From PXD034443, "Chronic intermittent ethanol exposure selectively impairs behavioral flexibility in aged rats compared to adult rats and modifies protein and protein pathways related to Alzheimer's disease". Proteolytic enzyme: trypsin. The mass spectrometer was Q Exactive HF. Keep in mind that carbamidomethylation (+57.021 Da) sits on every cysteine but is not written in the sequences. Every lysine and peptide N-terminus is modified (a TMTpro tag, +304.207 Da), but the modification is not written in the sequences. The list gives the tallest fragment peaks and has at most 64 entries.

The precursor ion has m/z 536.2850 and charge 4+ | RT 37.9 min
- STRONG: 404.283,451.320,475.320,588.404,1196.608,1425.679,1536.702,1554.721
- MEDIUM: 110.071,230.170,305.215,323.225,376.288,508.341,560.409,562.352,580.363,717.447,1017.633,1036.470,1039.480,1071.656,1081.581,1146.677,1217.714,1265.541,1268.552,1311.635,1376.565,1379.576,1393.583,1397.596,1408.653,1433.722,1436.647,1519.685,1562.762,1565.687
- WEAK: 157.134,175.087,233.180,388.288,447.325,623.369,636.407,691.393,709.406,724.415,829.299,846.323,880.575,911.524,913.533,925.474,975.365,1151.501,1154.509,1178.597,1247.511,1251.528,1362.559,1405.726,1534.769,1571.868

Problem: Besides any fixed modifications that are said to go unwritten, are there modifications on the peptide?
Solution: No, there is none to report.

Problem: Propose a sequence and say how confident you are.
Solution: VALENDDRSEEEK - 99%

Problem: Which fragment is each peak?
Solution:
| m/z | ion |
|---|---|
| 305.215 | whole tag |
| 376.288 | a1 |
| 404.283 | b1 |
| 447.325 | a2 |
| 451.320 | y1 |
| 475.320 | b2 |
| 560.409 | a3 |
| 562.352 | y2-H2O |
| 580.363 | y2 |
| 588.404 | b3 |
| 691.393 | y3-H2O |
| 709.406 | y3 |
| 717.447 | b4 |
| 925.474 | y5 |
| 1081.581 | y6 |
| 1178.597 | y7-H2O |
| 1196.608 | y7 |
| 1311.635 | y8 |
| 1405.726 | a10 |
| 1408.653 | y9-NH3 |
| 1425.679 | y9 |
| 1433.722 | b10 |
| 1534.769 | a11 |
| 1536.702 | y10-H2O |
| 1554.721 | y10 |
| 1562.762 | b11 |

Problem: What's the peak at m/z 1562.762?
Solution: The ion b11 gives the peak at m/z 1562.762; it corresponds to the first 11 residues (VALENDDRSEE), charge 1+.

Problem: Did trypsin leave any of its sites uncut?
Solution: Yes, 1: after R8.